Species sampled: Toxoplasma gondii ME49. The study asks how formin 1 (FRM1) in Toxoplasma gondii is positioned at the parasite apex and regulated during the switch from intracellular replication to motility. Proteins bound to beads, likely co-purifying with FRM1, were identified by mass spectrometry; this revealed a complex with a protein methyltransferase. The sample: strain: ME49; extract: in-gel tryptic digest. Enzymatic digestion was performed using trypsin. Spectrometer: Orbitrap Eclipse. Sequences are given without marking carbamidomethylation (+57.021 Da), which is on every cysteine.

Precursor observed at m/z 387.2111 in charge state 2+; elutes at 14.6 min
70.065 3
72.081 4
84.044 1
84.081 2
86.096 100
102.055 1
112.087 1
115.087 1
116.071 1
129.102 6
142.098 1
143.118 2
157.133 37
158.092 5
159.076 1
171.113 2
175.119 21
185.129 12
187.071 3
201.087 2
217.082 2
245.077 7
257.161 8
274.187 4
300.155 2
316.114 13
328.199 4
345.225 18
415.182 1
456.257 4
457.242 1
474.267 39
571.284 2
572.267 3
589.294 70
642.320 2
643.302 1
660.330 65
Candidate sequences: {"LADEAVR": "99%"}
Chemical formula: C32H56N10O12
Monoisotopic mass: 772.4079 Da
Intensity explained: 97%
Bonds covered: 6 of 6
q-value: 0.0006
Taxon: Toxoplasma gondii
Order not fixed by the main ion series: none
Fragment annotation: 72.081 is V immonium | 84.044 is E-H2O immonium | 86.096 is L/I immonium | 102.055 is E immonium | 112.087 is R-NH3 immonium | 143.118 is int. AV-CO | 157.133 is a2+ | 158.092 is y1-NH3+ | 159.076 is int. AD-CO | 171.113 is int. AV | 175.119 is y1+ | 185.129 is b2+ | 187.071 is int. AD | 201.087 is int. EA | 217.082 is int. DE-CO | 245.077 is int. DE | 257.161 is y2-NH3+ | 274.187 is y2+ | 300.155 is b3+ | 316.114 is int. ADE | 328.199 is y3-NH3+ | 345.225 is y3+ | 415.182 is int. DEAV | 456.257 is y4-H2O+ | 457.242 is y4-NH3+ | 474.267 is y4+ | 571.284 is y5-H2O+ | 572.267 is y5-NH3+ | 589.294 is y5+ | 642.320 is y6-H2O+ | 643.302 is y6-NH3+ | 660.330 is y6+